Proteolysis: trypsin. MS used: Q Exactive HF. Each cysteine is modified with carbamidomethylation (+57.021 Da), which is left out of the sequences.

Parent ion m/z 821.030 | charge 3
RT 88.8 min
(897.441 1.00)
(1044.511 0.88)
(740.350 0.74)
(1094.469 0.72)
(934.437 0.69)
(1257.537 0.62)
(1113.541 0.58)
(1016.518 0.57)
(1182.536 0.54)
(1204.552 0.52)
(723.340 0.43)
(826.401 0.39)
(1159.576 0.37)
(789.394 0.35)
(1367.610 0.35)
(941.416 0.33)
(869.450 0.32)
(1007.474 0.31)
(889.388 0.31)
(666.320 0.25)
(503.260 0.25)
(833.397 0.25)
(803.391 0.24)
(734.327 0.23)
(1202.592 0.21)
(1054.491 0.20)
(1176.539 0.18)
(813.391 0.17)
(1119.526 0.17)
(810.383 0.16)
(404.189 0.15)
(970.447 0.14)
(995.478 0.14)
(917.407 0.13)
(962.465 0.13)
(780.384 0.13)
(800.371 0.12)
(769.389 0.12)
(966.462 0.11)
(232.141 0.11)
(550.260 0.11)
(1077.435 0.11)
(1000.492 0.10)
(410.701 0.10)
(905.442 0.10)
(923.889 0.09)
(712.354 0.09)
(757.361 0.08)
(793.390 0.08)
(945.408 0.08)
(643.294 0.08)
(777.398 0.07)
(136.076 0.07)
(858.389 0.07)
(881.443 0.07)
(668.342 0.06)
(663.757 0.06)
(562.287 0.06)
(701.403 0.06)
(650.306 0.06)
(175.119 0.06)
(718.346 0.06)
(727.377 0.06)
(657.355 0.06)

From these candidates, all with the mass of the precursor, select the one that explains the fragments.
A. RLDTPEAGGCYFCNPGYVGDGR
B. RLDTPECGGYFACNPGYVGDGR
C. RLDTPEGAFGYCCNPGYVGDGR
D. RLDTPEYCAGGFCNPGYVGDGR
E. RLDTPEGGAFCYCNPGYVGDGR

Answer: E, RLDTPEGGAFCYCNPGYVGDGR.

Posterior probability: 99%
Peak identities:
m/z 897.44: b9
m/z 1044.51: b10
m/z 1094.47: y10
m/z 934.44: y9
m/z 1257.54: y11
m/z 1016.52: a10
m/z 1204.55: b11
m/z 723.34: y7
m/z 826.40: b8
m/z 1367.61: b12
m/z 869.45: a9
m/z 889.39: b16-H2O 2+
m/z 666.32: y6
m/z 503.26: y5
m/z 404.19: y4
m/z 917.41: y9-NH3
m/z 769.39: b7
m/z 232.14: y2
m/z 1077.44: y10-NH3
m/z 410.70: y8 2+
m/z 712.35: b6
m/z 136.08: imm. Y
m/z 175.12: y1